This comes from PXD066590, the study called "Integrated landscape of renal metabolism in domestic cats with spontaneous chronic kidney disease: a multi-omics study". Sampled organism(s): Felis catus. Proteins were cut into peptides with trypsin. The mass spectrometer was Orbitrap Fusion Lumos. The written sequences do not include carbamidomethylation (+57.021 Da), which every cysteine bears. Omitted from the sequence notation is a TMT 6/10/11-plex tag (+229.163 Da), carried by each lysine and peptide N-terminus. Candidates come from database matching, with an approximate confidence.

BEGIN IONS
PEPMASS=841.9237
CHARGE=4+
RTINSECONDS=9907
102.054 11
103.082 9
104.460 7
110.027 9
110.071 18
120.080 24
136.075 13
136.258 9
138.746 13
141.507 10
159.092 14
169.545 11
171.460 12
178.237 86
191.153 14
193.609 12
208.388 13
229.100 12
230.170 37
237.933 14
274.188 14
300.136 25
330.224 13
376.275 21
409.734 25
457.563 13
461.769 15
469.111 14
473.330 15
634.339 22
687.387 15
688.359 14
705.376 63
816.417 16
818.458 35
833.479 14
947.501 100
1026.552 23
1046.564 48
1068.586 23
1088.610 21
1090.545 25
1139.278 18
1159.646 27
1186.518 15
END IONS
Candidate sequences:
#1 AFADALEVIPMALAENSGMNPIQTM[Oxidation]TEVR (confidence 0.85)
Calculated monoisotopic mass: 3363.6716 Da
Precursor error: -1.7 ppm
Bonds covered: 8 of 28
Source protein: T-complex protein 1 subunit epsilon (CCT5, A0ABI7YZ56)
Position in protein: 450-478
Precursor neutral mass: 3363.666 Da
Ions assigned:
m/z 102.054: immonium E
m/z 120.080: immonium F
m/z 193.609: y3-NH3++
m/z 230.170: tag ion
m/z 274.188: y2
m/z 300.136: PMA internal
m/z 634.339: b4
m/z 688.359: y6-CH4SO
m/z 705.376: b5
m/z 816.417: y7-CH4SO
m/z 818.458: b6
m/z 947.501: b7
m/z 1026.552: y9-CH4SO
m/z 1046.564: b8
m/z 1090.545: y9
m/z 1159.646: b9